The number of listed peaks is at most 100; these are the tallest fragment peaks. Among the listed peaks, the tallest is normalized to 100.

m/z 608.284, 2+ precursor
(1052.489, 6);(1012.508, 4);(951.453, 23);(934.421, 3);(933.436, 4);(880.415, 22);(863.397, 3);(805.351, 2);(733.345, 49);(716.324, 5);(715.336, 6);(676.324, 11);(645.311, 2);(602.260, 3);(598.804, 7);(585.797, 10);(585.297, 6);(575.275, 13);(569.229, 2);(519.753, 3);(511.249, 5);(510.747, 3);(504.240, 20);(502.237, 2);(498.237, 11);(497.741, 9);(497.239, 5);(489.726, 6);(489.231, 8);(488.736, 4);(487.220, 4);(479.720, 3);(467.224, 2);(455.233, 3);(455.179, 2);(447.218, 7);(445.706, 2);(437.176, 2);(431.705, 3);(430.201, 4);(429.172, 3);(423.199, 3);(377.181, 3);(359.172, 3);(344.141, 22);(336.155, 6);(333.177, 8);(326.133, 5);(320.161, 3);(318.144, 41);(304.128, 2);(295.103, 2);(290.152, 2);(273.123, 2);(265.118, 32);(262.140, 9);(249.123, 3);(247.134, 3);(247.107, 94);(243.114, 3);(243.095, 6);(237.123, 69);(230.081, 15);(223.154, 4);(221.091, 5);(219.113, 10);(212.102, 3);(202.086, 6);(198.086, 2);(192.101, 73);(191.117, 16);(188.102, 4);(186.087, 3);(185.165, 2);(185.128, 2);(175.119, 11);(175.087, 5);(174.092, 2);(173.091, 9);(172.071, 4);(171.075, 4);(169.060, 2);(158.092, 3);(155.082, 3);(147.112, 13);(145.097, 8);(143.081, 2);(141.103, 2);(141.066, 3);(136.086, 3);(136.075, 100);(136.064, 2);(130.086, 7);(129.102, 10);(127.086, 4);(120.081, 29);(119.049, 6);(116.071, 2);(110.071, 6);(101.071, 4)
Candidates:
1. YTAFGTAGNADK (confident)
Modifications: none
Chemical formula: C53H78N14O19
Monoisotopic mass: 1214.5568 Da
Observed mass: 1214.553 Da
Order taken from the database: none
Fragment matches: 147.112 (y1), 262.140 (y2), 333.177 (y3), 447.218 (y4), 504.240 (y5), 575.275 (y6), 676.324 (y7), 733.345 (y8), 880.415 (y9), 951.453 (y10), 1052.489 (y11), 265.118 (b2), 336.155 (b3), 129.102 (y1-H2O), 130.086 (y1-NH3), 715.336 (y8-H2O), 716.324 (y8-NH3), 431.705 (y9-H2O^2+), 933.436 (y10-H2O), 934.421 (y10-NH3), 467.224 (y10-H2O^2+), 247.107 (b2-H2O), 318.144 (b3-H2O), 237.123 (a2), 145.097 (int. TA-CO), 155.082 (int. TA-H2O), 158.092 (int. NA-CO), 172.071 (int. GN), 173.091 (int. TA), 186.087 (int. NA), 191.117 (int. AF-CO), 219.113 (int. AF), 320.161 (int. TAF), 377.181 (int. TAFG), 120.081 (immonium F), 136.075 (immonium Y)

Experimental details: Proteins were cut into peptides with trypsin. For these measurements the instrument was Q Exactive and fragmentation was done by HCD.